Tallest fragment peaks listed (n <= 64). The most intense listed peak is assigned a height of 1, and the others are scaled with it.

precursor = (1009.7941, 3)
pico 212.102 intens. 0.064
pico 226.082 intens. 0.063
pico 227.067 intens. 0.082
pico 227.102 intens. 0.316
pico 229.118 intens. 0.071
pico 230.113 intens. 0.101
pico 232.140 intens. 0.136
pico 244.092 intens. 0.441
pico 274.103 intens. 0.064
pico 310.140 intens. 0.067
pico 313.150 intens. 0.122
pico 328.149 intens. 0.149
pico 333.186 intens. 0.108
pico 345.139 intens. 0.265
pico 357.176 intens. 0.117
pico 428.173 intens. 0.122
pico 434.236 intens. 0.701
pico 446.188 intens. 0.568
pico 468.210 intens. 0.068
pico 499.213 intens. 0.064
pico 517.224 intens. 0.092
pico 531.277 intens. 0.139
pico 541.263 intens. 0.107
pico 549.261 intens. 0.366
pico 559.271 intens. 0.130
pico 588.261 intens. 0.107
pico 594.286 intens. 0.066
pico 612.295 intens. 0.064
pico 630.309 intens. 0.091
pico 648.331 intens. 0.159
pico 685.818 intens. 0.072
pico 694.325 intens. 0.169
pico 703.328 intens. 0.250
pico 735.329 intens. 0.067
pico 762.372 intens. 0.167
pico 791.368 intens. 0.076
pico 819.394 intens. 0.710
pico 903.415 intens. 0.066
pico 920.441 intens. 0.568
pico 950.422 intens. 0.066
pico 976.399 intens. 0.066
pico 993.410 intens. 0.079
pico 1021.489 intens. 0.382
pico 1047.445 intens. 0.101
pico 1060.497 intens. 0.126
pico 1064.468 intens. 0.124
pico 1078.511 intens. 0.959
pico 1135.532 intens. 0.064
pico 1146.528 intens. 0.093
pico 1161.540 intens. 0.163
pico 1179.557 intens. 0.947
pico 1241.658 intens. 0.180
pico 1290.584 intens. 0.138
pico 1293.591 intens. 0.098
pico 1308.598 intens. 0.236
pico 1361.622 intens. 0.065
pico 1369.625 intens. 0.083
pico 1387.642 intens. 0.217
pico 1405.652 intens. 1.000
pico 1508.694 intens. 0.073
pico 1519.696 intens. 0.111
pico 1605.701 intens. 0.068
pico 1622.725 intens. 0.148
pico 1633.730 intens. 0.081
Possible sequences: {"TTQDIASDAKDFTNNPETGTTGNVDTTGR": "99%"}
Chemical formula: C122H195N37O53
Theoretical neutral mass: 3026.3701 Da
Share of listed intensity explained: 87%
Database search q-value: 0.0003
From protein: Protein HBT1 (HBT1, Q07653)
Species: Saccharomyces cerevisiae
Ions assigned: 212.102 (int. NP) | 227.102 (int. PE) | 229.118 (int. DI) | 230.113 (int. TQ) | 232.140 (y2) | 244.092 (int. QD) | 274.103 (int. ASD) | 310.140 (int. PET-H2O) | 313.150 (b3-H2O) | 328.149 (int. PET) | 333.186 (y3) | 345.139 (int. TQD) | 357.176 (int. QDI) | 428.173 (b4-H2O) | 434.236 (y4) | 446.188 (b4) | 531.277 (a5) | 541.263 (b5-H2O) | 549.261 (y5) | 559.271 (b5) | 612.295 (b6-H2O) | 630.309 (b6) | 648.331 (y6) | 694.325 (y14-H2O^2+) | 703.328 (y14^2+) | 762.372 (y7) | 819.394 (y8) | 920.441 (y9) | 1021.489 (y10) | 1060.497 (y11-H2O) | 1078.511 (y11) | 1146.528 (b11) | 1161.540 (y12-H2O) | 1179.557 (y12) | 1290.584 (y13-H2O) | 1293.591 (b12) | 1308.598 (y13) | 1387.642 (y14-H2O) | 1405.652 (y14) | 1508.694 (b14) | 1519.696 (y15) | 1605.701 (b15-NH3) | 1622.725 (b15) | 1633.730 (y16)

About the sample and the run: The sample was obtained from Saccharomyces cerevisiae. Sample details: material: purified Dot1p protein (gel band). Proteins were cut into peptides with trypsin. The instrument in this experiment was Q Exactive HF.